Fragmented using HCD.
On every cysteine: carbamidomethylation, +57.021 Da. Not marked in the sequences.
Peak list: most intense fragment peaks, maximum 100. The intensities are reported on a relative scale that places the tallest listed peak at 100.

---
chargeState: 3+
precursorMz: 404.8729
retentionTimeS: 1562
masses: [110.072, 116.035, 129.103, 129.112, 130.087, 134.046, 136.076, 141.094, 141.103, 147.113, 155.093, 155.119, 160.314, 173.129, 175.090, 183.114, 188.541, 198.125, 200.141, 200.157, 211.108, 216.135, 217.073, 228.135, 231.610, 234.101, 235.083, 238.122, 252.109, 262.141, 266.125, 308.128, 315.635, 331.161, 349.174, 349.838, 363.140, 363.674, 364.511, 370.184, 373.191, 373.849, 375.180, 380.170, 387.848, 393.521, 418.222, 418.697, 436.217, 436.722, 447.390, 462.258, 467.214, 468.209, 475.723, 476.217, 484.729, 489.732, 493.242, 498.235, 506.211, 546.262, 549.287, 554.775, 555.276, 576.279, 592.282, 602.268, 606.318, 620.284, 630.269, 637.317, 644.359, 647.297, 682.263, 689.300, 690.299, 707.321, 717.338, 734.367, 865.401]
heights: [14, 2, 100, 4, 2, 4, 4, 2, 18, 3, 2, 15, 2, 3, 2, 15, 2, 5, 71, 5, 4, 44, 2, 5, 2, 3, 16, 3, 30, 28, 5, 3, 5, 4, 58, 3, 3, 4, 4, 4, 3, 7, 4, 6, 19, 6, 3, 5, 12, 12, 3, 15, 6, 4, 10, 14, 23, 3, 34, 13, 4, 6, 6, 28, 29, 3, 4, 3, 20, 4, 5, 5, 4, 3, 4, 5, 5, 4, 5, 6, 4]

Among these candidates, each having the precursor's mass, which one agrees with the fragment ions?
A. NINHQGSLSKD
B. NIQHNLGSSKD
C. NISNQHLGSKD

A; NINHQGSLSKD. Matched fragment ions of the b and y series: 11 for A, 7 for B and 6 for C.

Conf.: 99%
Ion assignments:
* 110.072 = imm H
* 116.035 = y1-H2O
* 134.046 = y1
* 175.090 = y3++
* 200.141 = a2
* 211.108 = b2-NH3
* 228.135 = b2
* 231.610 = b4-NH3++
* 262.141 = y2
* 331.161 = y3-H2O
* 349.174 = y3
* 380.170 = internal NHQ
* 436.217 = y8++
* 436.722 = y8++ M+1
* 462.258 = y4
* 484.729 = y9-NH3++
* 493.242 = y9++
* 549.287 = y5
* 606.318 = y6
* 647.297 = b6-NH3
* 717.338 = y7-NH3
* 734.367 = y7